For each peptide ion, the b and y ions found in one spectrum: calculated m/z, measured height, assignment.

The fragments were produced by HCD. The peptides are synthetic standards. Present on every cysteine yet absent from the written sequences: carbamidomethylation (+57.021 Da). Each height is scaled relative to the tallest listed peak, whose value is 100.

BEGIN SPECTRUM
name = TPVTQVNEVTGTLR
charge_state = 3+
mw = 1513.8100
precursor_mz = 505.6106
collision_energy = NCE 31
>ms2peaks
175.12: 66% = y_1
199.11: 14% = b_2
223.64: 1% = y_4²⁺
274.16: 4% = y_5²⁺
288.20: 6% = y_2
298.18: 6% = b_3
389.25: 5% = y_3
399.22: 4% = b_4
446.27: 33% = y_4
527.28: 21% = b_5
547.32: 100% = y_5
609.33: 3% = y_11²⁺
626.35: 17% = b_6
646.39: 12% = y_6
707.39: 1% = y_13²⁺
740.39: 9% = b_7
775.43: 8% = y_7
869.44: 14% = b_8
889.47: 3% = y_8
968.50: 2% = b_9
END SPECTRUM

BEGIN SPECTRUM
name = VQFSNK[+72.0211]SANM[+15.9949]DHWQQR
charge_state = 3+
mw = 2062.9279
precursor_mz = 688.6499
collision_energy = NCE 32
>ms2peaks
175.12: 34% = y_1
228.13: 100% = b_2
303.18: 10% = y_2
375.20: 10% = b_3
377.69: 3% = y_5²⁺
431.24: 18% = y_3
508.72: 3% = y_7²⁺
565.74: 10% = y_8²⁺
576.28: 2% = b_5
601.26: 13% = y_9²⁺
617.32: 26% = y_4
644.78: 33% = y_10²⁺
744.84: 12% = y_11²⁺
754.37: 15% = y_5
776.39: 1% = b_6
801.86: 9% = y_12²⁺
845.37: 14% = y_13²⁺
863.43: 2% = b_7
869.40: 11% = y_6
918.91: 34% = y_14²⁺
934.46: 2% = b_8
982.94: 3% = y_15²⁺
1016.44: 2% = y_7
1130.48: 8% = y_8
1201.52: 7% = y_9
1288.55: 7% = y_10
1488.66: 3% = y_11
END SPECTRUM

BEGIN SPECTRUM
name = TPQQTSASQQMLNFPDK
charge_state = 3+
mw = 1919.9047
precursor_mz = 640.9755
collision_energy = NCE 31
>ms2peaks
147.11: 76% = y_1
199.11: 10% = b_2
262.14: 54% = y_2
359.19: 100% = y_3
367.20: 6% = y_6²⁺
455.22: 28% = b_4
506.26: 21% = y_4
556.27: 25% = b_5
620.30: 63% = y_5
643.30: 6% = b_6
683.33: 4% = y_12²⁺
714.34: 15% = b_7
733.39: 40% = y_6
801.37: 11% = b_8
861.91: 1% = y_15²⁺
864.43: 27% = y_7
910.44: 33% = y_16²⁺
929.43: 2% = b_9
992.49: 31% = y_8
1057.49: 16% = b_10
1207.58: 3% = y_10
1278.61: 2% = y_11
1365.65: 1% = y_12
END SPECTRUM

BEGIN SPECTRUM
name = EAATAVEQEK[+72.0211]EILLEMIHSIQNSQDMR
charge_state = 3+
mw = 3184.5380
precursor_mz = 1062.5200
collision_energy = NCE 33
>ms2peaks
175.12: 100% = y_1
201.09: 35% = b_2
272.12: 27% = b_3
306.16: 47% = y_2
373.17: 23% = b_4
444.21: 19% = b_5
851.41: 19% = y_14²⁺
878.38: 16% = y_7
991.46: 20% = y_8
1054.53: 17% = b_18²⁺
1078.49: 44% = y_9
1193.59: 21% = y_19²⁺
1215.55: 47% = y_10
1322.14: 33% = y_21²⁺
1328.64: 19% = y_11
1459.68: 17% = y_12
1588.72: 22% = y_13
END SPECTRUM

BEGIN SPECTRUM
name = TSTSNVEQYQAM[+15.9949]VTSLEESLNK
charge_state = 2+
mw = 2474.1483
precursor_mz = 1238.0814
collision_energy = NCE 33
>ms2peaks
147.11: 25% = y_1
189.09: 20% = b_2
261.16: 87% = y_2
374.24: 33% = y_3
461.27: 90% = y_4
491.21: 30% = b_5
590.28: 45% = b_6
590.31: 62% = y_5
719.36: 96% = y_6
832.44: 47% = y_7
919.47: 100% = y_8
1010.44: 28% = b_9
1020.52: 77% = y_9
1119.59: 49% = y_10
1266.62: 58% = y_11
1337.66: 71% = y_12
1628.78: 52% = y_14
END SPECTRUM

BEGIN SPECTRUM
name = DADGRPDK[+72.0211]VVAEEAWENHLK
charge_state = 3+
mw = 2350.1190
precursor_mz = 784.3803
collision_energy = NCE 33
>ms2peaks
147.11: 21% = y_1
187.07: 23% = b_2
260.20: 14% = y_2
302.10: 45% = b_3
397.26: 18% = y_3
464.21: 51% = b_8²⁺
511.30: 16% = y_4
513.75: 47% = b_9²⁺
513.75: 47% = y_8²⁺
515.22: 10% = b_5
563.28: 14% = b_10²⁺
598.80: 6% = b_11²⁺
613.79: 8% = y_10²⁺
640.34: 22% = y_5
727.30: 22% = b_7
826.42: 40% = y_6
897.46: 40% = y_7
927.42: 51% = b_8
1026.49: 100% = b_9
1026.50: 100% = y_8
1125.55: 24% = b_10
1155.54: 32% = y_9
1196.59: 15% = b_11
1226.58: 49% = y_10
1325.63: 23% = b_12
1325.65: 23% = y_11
1525.71: 5% = b_14
END SPECTRUM

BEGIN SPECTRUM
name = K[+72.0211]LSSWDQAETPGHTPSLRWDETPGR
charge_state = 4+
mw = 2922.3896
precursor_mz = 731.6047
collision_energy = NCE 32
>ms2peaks
175.12: 16% = y_1
201.12: 9% = b_3²⁺
232.14: 1% = y_2
314.21: 36% = b_2
329.19: 6% = y_3
337.68: 4% = b_5²⁺
395.19: 11% = b_6²⁺
401.24: 22% = b_3
430.24: 8% = y_4
459.22: 7% = b_7²⁺
508.75: 2% = y_8²⁺
517.93: 2% = y_13³⁺
559.28: 9% = y_5
569.29: 20% = y_15³⁺
602.97: 2% = y_16³⁺
657.33: 15% = y_11²⁺
669.66: 6% = y_18³⁺
688.68: 1% = b_18³⁺
707.86: 14% = y_12²⁺
750.69: 13% = y_20³⁺
750.70: 13% = b_19³⁺
776.39: 10% = y_13²⁺
789.38: 5% = b_6
804.90: 6% = y_14²⁺
812.72: 15% = y_21³⁺
841.73: 5% = y_22³⁺
853.42: 100% = y_15²⁺
860.39: 5% = y_7
870.74: 18% = y_23³⁺
903.95: 23% = y_16²⁺
908.43: 3% = y_24³⁺
917.44: 6% = b_7
954.46: 3% = b_17²⁺
968.47: 30% = y_17²⁺
1003.99: 24% = y_18²⁺
1032.51: 1% = b_18²⁺
1068.02: 11% = y_19²⁺
1117.52: 3% = b_9
1125.53: 16% = y_20²⁺
1218.56: 5% = b_10
1218.57: 5% = y_21²⁺
1305.60: 1% = y_23²⁺
END SPECTRUM

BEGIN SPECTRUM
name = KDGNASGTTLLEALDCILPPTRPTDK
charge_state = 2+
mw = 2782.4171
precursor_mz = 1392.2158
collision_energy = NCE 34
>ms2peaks
244.13: 5% = b_2
415.19: 5% = b_4
460.24: 4% = y_4
486.23: 9% = b_5
573.26: 6% = b_6
616.34: 3% = y_5
717.39: 4% = y_6
731.33: 6% = b_8
814.44: 7% = y_7
832.38: 3% = b_9
911.49: 100% = y_8
945.46: 8% = b_10
1024.58: 13% = y_9
1058.55: 6% = b_11
1137.66: 4% = y_10
1187.59: 9% = b_12
1258.63: 3% = b_13
1297.69: 19% = y_11
1319.16: 5% = b_25²⁺
1371.71: 3% = b_14
1412.72: 8% = y_12
1486.74: 5% = b_15
1525.80: 6% = y_13
1596.84: 13% = y_14
1725.88: 10% = y_15
1838.97: 9% = y_16
1872.94: 7% = b_18
1952.05: 4% = y_17
END SPECTRUM

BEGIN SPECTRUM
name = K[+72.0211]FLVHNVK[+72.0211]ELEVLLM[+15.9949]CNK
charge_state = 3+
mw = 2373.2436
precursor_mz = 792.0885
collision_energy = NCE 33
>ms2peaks
147.11: 28% = y_1
261.16: 16% = y_2
348.19: 22% = b_2
406.23: 20% = b_6²⁺
455.76: 7% = b_7²⁺
461.28: 23% = b_3
555.82: 59% = b_8²⁺
560.34: 8% = b_4
620.34: 100% = b_9²⁺
676.88: 20% = b_10²⁺
697.40: 15% = b_5
732.88: 4% = y_11²⁺
741.40: 16% = b_11²⁺
811.45: 38% = b_6
910.51: 96% = b_7
1110.63: 39% = b_8
1239.67: 61% = b_9
1352.76: 15% = b_10
1481.80: 19% = b_11
1580.87: 5% = b_12
END SPECTRUM

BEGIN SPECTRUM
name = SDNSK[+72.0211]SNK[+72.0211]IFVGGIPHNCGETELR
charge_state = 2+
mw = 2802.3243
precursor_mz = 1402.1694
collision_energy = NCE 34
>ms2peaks
175.12: 49% = y_1
288.20: 30% = y_2
317.11: 26% = b_3
404.14: 47% = b_4
417.25: 27% = y_3
518.29: 53% = y_4
604.26: 40% = b_5
704.36: 51% = y_6
805.33: 37% = b_7
1005.45: 100% = b_8
1118.53: 21% = b_9
1364.67: 21% = b_11
1382.65: 43% = y_12
1439.67: 78% = y_13
END SPECTRUM

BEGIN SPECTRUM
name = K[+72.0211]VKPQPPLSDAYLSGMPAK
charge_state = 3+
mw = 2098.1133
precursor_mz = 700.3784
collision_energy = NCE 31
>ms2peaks
147.11: 61% = y_1
218.15: 14% = y_2
300.19: 35% = b_2
315.20: 100% = y_3
327.20: 2% = b_5²⁺
352.19: 7% = y_7²⁺
375.73: 32% = b_6²⁺
424.26: 35% = b_7²⁺
446.24: 11% = y_4
469.24: 12% = y_9²⁺
480.80: 1% = b_8²⁺
503.26: 27% = y_5
524.31: 5% = b_9²⁺
525.34: 5% = b_4
581.83: 3% = b_10²⁺
590.30: 64% = y_6
617.35: 15% = b_11²⁺
653.40: 65% = b_5
703.38: 58% = y_7
723.87: 37% = y_14²⁺
750.45: 14% = b_6
755.42: 9% = b_13²⁺
787.90: 4% = y_15²⁺
827.45: 7% = b_15²⁺
847.50: 4% = b_7
866.44: 66% = y_8
892.97: 14% = b_16²⁺
900.47: 3% = y_17²⁺
937.48: 31% = y_9
960.59: 4% = b_8
1047.62: 5% = b_9
1052.51: 5% = y_10
1139.54: 35% = y_11
1162.65: 6% = b_10
1233.68: 7% = b_11
1252.62: 5% = y_12
END SPECTRUM

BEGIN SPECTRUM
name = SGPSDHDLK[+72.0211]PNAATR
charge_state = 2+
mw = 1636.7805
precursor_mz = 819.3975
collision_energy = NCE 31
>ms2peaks
145.06: 4% = b_2
175.12: 46% = y_1
276.17: 5% = y_2
347.20: 4% = y_3
405.17: 6% = b_8²⁺
415.23: 3% = y_7²⁺
418.24: 2% = y_4
444.17: 9% = b_5
532.28: 2% = y_5
581.23: 18% = b_6
597.81: 16% = y_10²⁺
629.34: 100% = y_6
646.30: 7% = b_12²⁺
655.33: 7% = y_11²⁺
696.26: 20% = b_7
747.37: 12% = y_13²⁺
775.88: 15% = y_14²⁺
809.34: 19% = b_8
829.45: 30% = y_7
942.54: 20% = y_8
1009.46: 44% = b_9
1057.56: 35% = y_9
1194.62: 11% = y_10
1220.55: 3% = b_11
1291.59: 3% = b_12
1309.65: 3% = y_11
1362.63: 1% = b_13
1396.68: 2% = y_12
1463.68: 2% = b_14
END SPECTRUM